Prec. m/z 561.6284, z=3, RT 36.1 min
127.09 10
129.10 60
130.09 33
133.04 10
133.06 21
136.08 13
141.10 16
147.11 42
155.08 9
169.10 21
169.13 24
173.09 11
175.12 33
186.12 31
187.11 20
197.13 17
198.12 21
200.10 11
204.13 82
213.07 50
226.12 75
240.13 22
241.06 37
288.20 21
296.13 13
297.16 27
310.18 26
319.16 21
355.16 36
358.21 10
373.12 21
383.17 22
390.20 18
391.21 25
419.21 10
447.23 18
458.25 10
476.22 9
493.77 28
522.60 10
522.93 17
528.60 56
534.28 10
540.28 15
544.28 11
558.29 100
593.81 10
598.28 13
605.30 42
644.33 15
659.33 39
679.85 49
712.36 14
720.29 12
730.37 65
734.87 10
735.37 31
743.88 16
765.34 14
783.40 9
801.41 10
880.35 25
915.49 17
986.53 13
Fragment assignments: 147.11 y(1) +K, 204.13 y(2) +G, 319.16 y(3) +D, 390.20 y(4) +A, 558.29 y(6) +PA, 659.33 y(7) +T, 730.37 y(8) +A, 915.49 y(9) +K(+57.02), 458.25 y(9)++, 986.53 y(10) +A, 493.77 y(10)++, 593.81 y(12)++ +AE, 644.33 y(13)++ +T, 679.85 y(14)++ +A, 743.88 y(15)++ +Q, 528.60 y(16)+++ +P, 197.13 b(2) +VP, 129.10 y(1)-H2O, 130.09 y(1)-NH3, 186.12 y(2)-H2O, 187.11 y(2)-NH3, 540.28 y(6)-H2O, 712.36 y(8)-H2O, 734.87 y(15)-H2O++, 735.37 y(15)-NH3++, 783.40 y(16)-H2O++, 169.13 a(2), 141.10 internal-PA-CO, 155.08 internal-AT-H2O, 169.10 internal-PA, 173.09 internal-AT, 198.12 internal-PQ-CO, 200.10 internal-QA, 226.12 internal-PQ, 240.13 internal-PAA, 297.16 internal-PQA, 355.16 internal-PAAD, 358.21 internal-K(+57.02)AT, 598.28 internal-PQATAE
Call: VPQATAEAK(+57.02)ATPAADGK, probability 0.90
Formula: C71H119N21O26; Theoretical neutral mass: 1681.8635 Da; Explained intensity: 70%; Bond coverage: 14 of 16; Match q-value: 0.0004; Taxon: Mus musculus; Neutral mass: 1681.863 Da; Order not fixed by the main ion series: A6-E7, P12-A13

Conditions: Source organism: Mus musculus. Conditions of this sample: genotype: wild type. enzyme=trypsin. Spectra were recorded on Q Exactive Plus using HCD fragmentation.